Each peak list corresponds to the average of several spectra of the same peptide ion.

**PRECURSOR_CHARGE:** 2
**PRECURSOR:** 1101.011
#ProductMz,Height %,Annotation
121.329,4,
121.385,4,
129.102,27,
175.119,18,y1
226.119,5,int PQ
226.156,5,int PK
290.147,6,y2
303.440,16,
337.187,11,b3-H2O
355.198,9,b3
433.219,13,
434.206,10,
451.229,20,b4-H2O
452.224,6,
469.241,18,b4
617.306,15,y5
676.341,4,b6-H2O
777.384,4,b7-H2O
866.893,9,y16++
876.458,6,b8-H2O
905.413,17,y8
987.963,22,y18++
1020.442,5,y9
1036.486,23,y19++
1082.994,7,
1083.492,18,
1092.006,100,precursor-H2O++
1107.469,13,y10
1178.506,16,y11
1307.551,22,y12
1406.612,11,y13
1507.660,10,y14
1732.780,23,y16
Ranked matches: {"EPKNPQTVEASDSSNPMVDR": "near certain, 99%"}
Modified residues: none
Bond coverage: 14 of 19

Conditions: Organism of origin: Escherichia coli. For these spectra the fragmentation method was HCD.